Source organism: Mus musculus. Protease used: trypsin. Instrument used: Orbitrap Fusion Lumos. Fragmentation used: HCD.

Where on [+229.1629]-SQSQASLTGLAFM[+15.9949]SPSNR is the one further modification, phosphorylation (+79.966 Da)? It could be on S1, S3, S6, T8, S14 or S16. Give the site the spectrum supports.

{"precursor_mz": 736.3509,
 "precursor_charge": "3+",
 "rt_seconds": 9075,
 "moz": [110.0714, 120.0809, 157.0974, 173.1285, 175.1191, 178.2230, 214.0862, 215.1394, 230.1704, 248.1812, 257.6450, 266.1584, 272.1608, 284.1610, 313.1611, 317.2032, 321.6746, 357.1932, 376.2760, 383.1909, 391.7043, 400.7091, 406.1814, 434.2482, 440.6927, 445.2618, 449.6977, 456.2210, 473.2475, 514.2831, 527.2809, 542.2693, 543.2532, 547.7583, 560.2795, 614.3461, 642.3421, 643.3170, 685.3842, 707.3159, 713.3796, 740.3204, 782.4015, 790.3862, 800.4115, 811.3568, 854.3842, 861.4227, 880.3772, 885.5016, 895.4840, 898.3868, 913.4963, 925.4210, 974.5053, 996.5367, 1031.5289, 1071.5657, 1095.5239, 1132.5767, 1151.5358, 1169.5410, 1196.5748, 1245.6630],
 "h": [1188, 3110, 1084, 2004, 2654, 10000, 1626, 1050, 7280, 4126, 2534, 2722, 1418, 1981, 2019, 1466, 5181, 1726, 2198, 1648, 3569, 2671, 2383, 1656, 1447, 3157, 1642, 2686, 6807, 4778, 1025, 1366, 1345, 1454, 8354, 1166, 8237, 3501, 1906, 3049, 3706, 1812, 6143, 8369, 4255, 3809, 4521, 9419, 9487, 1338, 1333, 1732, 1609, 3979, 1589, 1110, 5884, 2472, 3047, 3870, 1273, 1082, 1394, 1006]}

Site = S3; peptide = [+229.1629]-SQS[+79.9663]QASLTGLAFM[+15.9949]SPSNR. For b1 at 317.2032 and b2 at 445.2618, S3 gives a match and placement on S1 gives none. There is a fit between b4 at 740.3204 and b5 at 811.3568 and S3, and none between b4 at 740.3204 and b5 at 811.3568 and S6. A modification at S3 accounts for b4 at 740.3204, b5 at 811.3568 and b6 at 898.3868, whereas one at T8 does not.

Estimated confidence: secure
Peak assignments: {"175.12": "y1", "473.25": "y4", "560.28": "y5", "707.32": "y6", "854.38": "y7", "925.42": "y8", "1095.52": "y10", "1196.57": "y11", "317.20": "b1", "445.26": "b2", "740.32": "b4", "811.36": "b5", "898.39": "b6", "1169.54": "b9", "456.22": "y4-NH3", "542.27": "y5-H2O", "543.25": "y5-NH3", "643.32": "y6-CH4SO", "790.39": "y7-CH4SO", "861.42": "y8-CH4SO", "974.51": "y9-CH4SO", "1031.53": "y10-CH4SO", "1132.58": "y11-CH4SO", "1245.66": "y12-CH4SO", "514.28": "b3-H3PO4", "642.34": "b4-H3PO4", "713.38": "b5-H3PO4", "800.41": "b6-H3PO4", "880.38": "b6-H2O", "913.50": "b7-H3PO4", "1071.57": "b9-H3PO4", "1151.54": "b9-H2O", "215.14": "internal-LT", "272.16": "internal-ASL", "120.08": "F immonium", "230.17": "tag ion"}